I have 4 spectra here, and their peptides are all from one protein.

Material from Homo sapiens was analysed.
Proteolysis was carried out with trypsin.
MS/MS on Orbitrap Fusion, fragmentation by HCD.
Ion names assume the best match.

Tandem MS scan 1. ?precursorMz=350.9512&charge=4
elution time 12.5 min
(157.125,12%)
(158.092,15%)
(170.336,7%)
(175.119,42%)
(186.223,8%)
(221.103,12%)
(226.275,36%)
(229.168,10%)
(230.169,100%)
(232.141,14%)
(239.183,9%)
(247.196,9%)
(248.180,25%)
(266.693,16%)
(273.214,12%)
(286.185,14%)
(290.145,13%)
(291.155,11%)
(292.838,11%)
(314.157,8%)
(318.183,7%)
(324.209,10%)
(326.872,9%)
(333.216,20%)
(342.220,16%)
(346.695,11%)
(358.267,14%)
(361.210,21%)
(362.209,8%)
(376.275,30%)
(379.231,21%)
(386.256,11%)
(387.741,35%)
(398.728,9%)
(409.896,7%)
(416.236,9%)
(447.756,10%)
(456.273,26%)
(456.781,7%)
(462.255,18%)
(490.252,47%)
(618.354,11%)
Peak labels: 175.119 [y1 +R]; 266.693 [y2++ +K(+229.16)]; 387.741 [y4++ +QN]; 456.273 [y5++ +H]; 361.210 [b1 +(+229.16)-M]; 490.252 [b2 +E]; 314.157 [b3++ +H]; 158.092 [y1-NH3]; 379.231 [y4-NH3++]; 447.756 [y5-NH3++]; 333.216 [a1]; 462.255 [a2]; 346.695 [prec-NH3++++]; 230.169 [intact tag]
Likeliest peptide: (+229.16)-MEHQNK(+229.16)R (fairly high, 95%)

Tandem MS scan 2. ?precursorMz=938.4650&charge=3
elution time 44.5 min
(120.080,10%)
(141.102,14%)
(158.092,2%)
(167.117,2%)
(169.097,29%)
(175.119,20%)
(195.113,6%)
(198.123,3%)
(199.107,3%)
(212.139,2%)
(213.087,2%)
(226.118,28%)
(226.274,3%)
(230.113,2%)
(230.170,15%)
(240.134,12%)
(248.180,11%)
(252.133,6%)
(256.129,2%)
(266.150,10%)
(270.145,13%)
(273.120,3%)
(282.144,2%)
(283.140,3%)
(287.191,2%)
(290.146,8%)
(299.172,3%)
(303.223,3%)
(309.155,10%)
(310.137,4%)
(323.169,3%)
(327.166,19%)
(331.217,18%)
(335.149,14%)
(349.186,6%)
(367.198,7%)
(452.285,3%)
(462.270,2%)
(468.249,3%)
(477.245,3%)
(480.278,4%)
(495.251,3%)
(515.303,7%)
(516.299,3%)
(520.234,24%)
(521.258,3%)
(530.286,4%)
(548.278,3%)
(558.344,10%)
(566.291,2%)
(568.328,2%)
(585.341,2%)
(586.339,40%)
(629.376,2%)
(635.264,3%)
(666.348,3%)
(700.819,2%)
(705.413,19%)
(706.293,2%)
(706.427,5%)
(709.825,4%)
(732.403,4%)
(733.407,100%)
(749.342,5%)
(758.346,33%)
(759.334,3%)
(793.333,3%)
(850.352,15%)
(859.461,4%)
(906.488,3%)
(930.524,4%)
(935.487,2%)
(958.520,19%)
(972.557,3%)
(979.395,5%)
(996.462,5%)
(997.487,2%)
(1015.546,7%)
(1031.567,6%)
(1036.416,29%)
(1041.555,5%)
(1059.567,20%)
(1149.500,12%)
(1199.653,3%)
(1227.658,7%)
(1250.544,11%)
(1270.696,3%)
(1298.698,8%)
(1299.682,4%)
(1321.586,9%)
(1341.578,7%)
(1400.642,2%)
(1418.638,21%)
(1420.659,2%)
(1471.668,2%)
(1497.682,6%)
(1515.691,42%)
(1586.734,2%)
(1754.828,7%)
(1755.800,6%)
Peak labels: 175.119 [y1 +R]; 290.146 [y2 +D]; 520.234 [y4 +TE]; 635.264 [y5 +D]; 706.293 [y6 +A]; 793.333 [y7 +S]; 850.352 [y8 +G]; 979.395 [y9 +E]; 1036.416 [y10 +G]; 1149.500 [y11 +L]; 1250.544 [y12 +T]; 1321.586 [y13 +A]; 1418.638 [y14 +P]; 709.825 [y14++]; 1515.691 [y15 +P]; 758.346 [y15++]; 1586.734 [y16 +A]; 1754.828 [y18 +PA]; 331.217 [b1 +(+229.16)-T]; 515.303 [b3 +PS]; 586.339 [b4 +A]; 733.407 [b5 +F]; 958.520 [b7 +PQ]; 1059.567 [b8 +T]; 1227.658 [b10 +PA]; 1298.698 [b11 +A]; 158.092 [y1-NH3]; 273.120 [y2-NH3]; 700.819 [y14-H2O++]; 1497.682 [y15-H2O]; 749.342 [y15-H2O++]; 568.328 [b4-H2O]; 1041.555 [b8-H2O]; 303.223 [a1]; 558.344 [a4]; 705.413 [a5]; 930.524 [a7]; 1031.567 [a8]; 1199.653 [a10]; 1270.696 [a11]; 141.102 [internal PA-CO]; 167.117 [internal PP-CO]; 169.097 [internal PA]; 195.113 [internal PP]; 198.123 [internal PQ-CO]; 199.107 [internal TP]; 226.118 [internal PQ]; 230.113 [internal QT]; 240.134 [internal PAA]; 252.133 [internal TPA-H2O]; 256.129 [internal PSA]; 266.150 [internal APP]; 270.145 [internal TPA]; 309.155 [internal PQT-H2O]; 327.166 [internal PQT]; 367.198 [internal PPAT]; 480.278 [internal PPATL]; 566.291 [internal PQTPAA]; 120.080 [imm F]; 230.170 [intact tag]
Likeliest peptide: (+229.16)-TPSAFPQTPAAPPATLGEGSADTEDR (high, 99%)

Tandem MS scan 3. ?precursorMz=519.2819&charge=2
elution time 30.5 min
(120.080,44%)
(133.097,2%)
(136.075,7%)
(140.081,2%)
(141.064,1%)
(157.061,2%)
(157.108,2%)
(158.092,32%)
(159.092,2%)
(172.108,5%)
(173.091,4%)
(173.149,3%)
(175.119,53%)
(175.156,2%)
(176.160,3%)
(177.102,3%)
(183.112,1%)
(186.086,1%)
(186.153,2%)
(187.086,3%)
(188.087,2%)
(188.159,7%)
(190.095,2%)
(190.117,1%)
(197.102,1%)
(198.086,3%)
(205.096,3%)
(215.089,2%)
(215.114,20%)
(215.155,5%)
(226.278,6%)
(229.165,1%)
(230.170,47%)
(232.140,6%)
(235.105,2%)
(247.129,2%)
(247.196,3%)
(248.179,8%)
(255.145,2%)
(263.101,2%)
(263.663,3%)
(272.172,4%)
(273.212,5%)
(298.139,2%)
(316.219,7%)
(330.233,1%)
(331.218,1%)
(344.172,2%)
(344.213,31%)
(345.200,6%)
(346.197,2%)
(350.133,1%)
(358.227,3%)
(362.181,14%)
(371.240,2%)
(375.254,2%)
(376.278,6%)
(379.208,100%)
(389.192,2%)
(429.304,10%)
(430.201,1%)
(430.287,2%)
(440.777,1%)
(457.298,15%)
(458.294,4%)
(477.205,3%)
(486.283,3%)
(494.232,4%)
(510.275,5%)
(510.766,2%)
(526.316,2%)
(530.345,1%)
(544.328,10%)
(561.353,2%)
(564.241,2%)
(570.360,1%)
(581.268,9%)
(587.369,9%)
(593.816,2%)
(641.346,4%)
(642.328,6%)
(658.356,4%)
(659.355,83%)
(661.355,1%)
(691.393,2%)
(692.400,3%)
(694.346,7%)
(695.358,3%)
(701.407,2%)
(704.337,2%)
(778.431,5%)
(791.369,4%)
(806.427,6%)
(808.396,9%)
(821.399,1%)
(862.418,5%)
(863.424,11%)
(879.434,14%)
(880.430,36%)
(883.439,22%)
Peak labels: 175.119 [y1 +R]; 232.140 [y2 +G]; 379.208 [y3 +F]; 494.232 [y4 +D]; 581.268 [y5 +S]; 694.346 [y6 +I]; 344.213 [b1 +(+229.16)-N]; 457.298 [b2 +I]; 544.328 [b3 +S]; 659.355 [b4 +D]; 806.427 [b5 +F]; 157.108 [y1-H2O]; 158.092 [y1-NH3]; 215.114 [y2-NH3]; 362.181 [y3-NH3]; 477.205 [y4-NH3]; 564.241 [y5-NH3]; 526.316 [b3-H2O]; 641.346 [b4-H2O]; 642.328 [b4-NH3]; 316.219 [a1]; 429.304 [a2]; 778.431 [a5]; 510.275 [prec-H2O++]; 510.766 [prec-NH3++]; 177.102 [internal FG-CO]; 205.096 [internal FG]; 263.101 [internal DF]; 350.133 [internal SDF]; 120.080 [imm F]; 230.170 [intact tag]
Likeliest peptide: (+229.16)-NISDFGR (high, 99%)

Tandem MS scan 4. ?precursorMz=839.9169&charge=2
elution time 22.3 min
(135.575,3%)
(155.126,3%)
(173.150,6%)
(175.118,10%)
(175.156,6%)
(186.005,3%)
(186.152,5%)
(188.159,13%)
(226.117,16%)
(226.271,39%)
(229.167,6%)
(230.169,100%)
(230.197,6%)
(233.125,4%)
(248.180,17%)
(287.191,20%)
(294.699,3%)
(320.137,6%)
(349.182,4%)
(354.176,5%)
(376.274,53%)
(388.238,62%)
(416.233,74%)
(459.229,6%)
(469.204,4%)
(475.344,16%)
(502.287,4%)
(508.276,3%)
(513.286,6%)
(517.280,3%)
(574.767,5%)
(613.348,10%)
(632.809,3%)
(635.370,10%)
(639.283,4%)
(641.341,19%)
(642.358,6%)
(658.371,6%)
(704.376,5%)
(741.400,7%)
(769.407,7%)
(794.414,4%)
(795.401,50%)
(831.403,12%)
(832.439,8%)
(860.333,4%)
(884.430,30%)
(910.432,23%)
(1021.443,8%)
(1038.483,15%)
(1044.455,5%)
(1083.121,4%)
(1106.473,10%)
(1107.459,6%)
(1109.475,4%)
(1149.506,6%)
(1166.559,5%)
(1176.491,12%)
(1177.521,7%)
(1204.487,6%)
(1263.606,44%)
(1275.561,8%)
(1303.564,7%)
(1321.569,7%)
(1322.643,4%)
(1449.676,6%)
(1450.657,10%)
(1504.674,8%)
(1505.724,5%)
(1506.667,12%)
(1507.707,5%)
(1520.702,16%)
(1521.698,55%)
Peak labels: 376.274 [y1 +K(+229.16)]; 475.344 [y2 +V]; 635.370 [y3 +C(+57.02)]; 795.401 [y4 +C(+57.02)]; 910.432 [y5 +D]; 1038.483 [y6 +Q]; 1166.559 [y7 +Q]; 1263.606 [y8 +P]; 287.191 [b1 +(+229.16)-G]; 416.233 [b2 +E]; 513.286 [b3 +P]; 641.341 [b4 +Q]; 769.407 [b5 +Q]; 884.430 [b6 +D]; 1044.455 [b7 +C(+57.02)]; 1204.487 [b8 +C(+57.02)]; 1303.564 [b9 +V]; 1149.506 [y7-NH3]; 574.767 [y7-H2O++]; 388.238 [a2]; 613.348 [a4]; 1176.491 [a8]; 1275.561 [a9]; 831.403 [prec-NH3++]; 226.117 [internal PQ]; 354.176 [internal PQQ]; 469.204 [internal PQQD]; 230.169 [intact tag]
Likeliest peptide: (+229.16)-GEPQQDC(+57.02)C(+57.02)VK(+229.16) (high, 99%)

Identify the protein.
Histone-lysine N-methyltransferase EHMT1 (EHMT1, Q9H9B1).

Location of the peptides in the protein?
GEPQQDCCVK (13-22), TPSAFPQTPAAPPATLGEGSADTEDR (164-189), NISDFGR (240-246), MEHQNKR (768-774).

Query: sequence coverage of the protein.
Coverage: 50 of 1298 residues, 4%.